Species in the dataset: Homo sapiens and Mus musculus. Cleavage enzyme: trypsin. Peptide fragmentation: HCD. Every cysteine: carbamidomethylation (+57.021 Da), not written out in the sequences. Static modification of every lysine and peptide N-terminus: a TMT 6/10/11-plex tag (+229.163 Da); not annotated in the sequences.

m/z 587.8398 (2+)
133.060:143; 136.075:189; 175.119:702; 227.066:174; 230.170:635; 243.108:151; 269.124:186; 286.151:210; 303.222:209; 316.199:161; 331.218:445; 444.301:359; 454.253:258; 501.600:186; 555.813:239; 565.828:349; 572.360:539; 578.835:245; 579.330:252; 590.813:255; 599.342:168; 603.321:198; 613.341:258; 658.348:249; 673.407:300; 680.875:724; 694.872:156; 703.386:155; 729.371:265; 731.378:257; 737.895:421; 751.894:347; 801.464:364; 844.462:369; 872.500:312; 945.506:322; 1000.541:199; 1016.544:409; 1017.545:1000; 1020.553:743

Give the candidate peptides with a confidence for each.
  TIQTQAQR: 0.99

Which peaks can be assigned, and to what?
y1: 175.12
y5: 603.32
y6: 731.38
y7: 844.46
b1: 331.22
b2: 444.30
b3: 572.36
b4: 673.41
b5: 801.46
b6: 872.50
y2-NH3: 286.15
a1: 303.22
p-H2O++: 578.84
p-NH3++: 579.33
tag ion: 230.17